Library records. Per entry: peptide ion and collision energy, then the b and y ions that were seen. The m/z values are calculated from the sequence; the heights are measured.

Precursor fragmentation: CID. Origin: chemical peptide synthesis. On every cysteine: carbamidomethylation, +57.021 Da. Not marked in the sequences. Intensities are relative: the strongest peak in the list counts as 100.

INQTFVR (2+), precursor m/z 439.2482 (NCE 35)
175.119 15 "y1"
228.134 32 "b2"
261.655 3 "y4++"
274.187 14 "y2"
325.685 16 "y5++"
356.193 25 "b3"
382.706 20 "y6++"
421.256 86 "y3"
457.241 7 "b4"
522.303 59 "y4"
604.309 6 "b5"
650.362 100 "y5"
703.377 10 "b6"
764.405 25 "y6"

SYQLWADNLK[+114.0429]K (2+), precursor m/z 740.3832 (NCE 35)
251.103 5 "b2"
379.161 27 "b3"
389.251 13 "y2"
492.245 28 "b4"
494.764 2 "y7++"
502.335 8 "y3"
551.306 2 "y8++"
615.336 25 "y9++"
616.378 30 "y4"
667.330 2 "b10++"
678.325 27 "b5"
696.867 5 "y10++"
731.405 73 "y5"
749.362 7 "b6"
802.442 96 "y6"
864.389 9 "b7"
978.432 2 "b8"
988.521 100 "y7"
1091.516 10 "b9"
1101.605 42 "y8"
1229.664 3 "y9"
1333.654 17 "b10"

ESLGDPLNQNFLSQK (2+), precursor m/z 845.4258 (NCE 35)
275.171 2 "y2"
362.203 18 "y3"
475.287 9 "y4"
502.214 12 "b5"
594.822 53 "y10++"
622.356 8 "y5"
652.336 7 "y11++"
680.846 15 "y12++"
712.351 9 "b7"
736.399 20 "y6"
737.388 31 "y13++"
780.904 4 "y14++"
826.394 6 "b8"
864.457 16 "y7"
954.453 5 "b9"
978.500 37 "y8"
1068.496 3 "b10"
1091.584 4 "y9"
1188.637 100 "y10"
1215.564 5 "b11"
1303.664 7 "y11"
1328.648 11 "b12"
1360.686 9 "y12"
1415.680 2 "b13"
1543.739 2 "b14"

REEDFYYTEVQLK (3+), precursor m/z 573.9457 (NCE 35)
260.197 8 "y2"
265.614 2 "b4++"
308.687 1 "y5++"
339.148 2 "b5++"
359.211 27 "y6++"
388.255 13 "y3"
415.194 2 "b3"
420.680 16 "b6++"
440.742 66 "y7++"
487.324 71 "y4"
502.211 68 "b7++"
522.274 12 "y8++"
530.221 21 "b4"
552.735 34 "b8++"
595.808 2 "y9++"
616.366 45 "y5"
617.257 39 "b9++"
653.322 2 "y10++"
666.791 27 "b10++"
677.289 100 "b5"
717.414 85 "y6"
730.820 19 "b11++"
787.362 41 "b12++"
840.352 93 "b6"
880.477 41 "y7"
1003.416 16 "b7"
1043.541 2 "y8"
1104.463 1 "b8"
1233.506 2 "b9"

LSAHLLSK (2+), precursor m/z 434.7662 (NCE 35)
147.113 13 "y1"
201.123 18 "b2"
205.113 3 "b4++"
230.660 2 "y4++"
234.145 20 "y2"
272.160 2 "b3"
299.190 17 "y5++"
318.197 2 "b6++"
334.708 82 "y6++"
347.229 19 "y3"
361.713 4 "b7++"
378.224 100 "y7++"
409.219 19 "b4"
460.313 23 "y4"
522.303 23 "b5"
597.372 36 "y5"
635.388 25 "b6"
668.409 75 "y6"
722.420 28 "b7"
755.441 43 "y7"

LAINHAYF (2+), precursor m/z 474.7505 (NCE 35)
166.086 38 "y1"
185.128 17 "b2"
298.213 4 "b3"
310.679 9 "b6++"
329.150 14 "y2"
382.690 10 "y6++"
392.211 12 "b7++"
400.187 2 "y3"
412.255 2 "b4"
418.208 5 "y7++"
537.246 3 "y4"
549.314 4 "b5"
620.352 18 "b6"
651.289 15 "y5"
764.373 49 "y6"
783.415 100 "b7"
835.410 9 "y7"

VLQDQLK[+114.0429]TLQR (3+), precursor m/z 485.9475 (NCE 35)
175.119 2 "y1"
213.160 25 "b2"
259.158 1 "y4++"
303.178 11 "y2"
341.218 5 "b3"
380.227 26 "y5++"
416.262 10 "y3"
436.769 12 "y6++"
456.245 10 "b4"
470.267 12 "b7++"
500.799 4 "y7++"
517.309 48 "y4"
520.790 2 "b8++"
558.312 18 "y8++"
577.332 2 "b9++"
584.304 6 "b5"
622.341 100 "y9++"
641.362 2 "b10++"
678.883 34 "y10++"
697.388 12 "b6"
759.447 5 "y5"

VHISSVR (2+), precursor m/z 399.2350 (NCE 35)
175.119 1 "y1"
237.135 64 "b2"
350.219 78 "b3"
361.219 2 "y3"
437.251 1 "b4"
448.251 38 "y4"
561.336 100 "y5"

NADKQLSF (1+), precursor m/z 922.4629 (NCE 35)
301.114 3 "b3"
429.209 9 "b4"
494.261 5 "y4"
557.268 38 "b5"
622.356 20 "y5"
670.352 92 "b6"
737.383 19 "y6"
757.384 100 "b7"
808.420 8 "y7"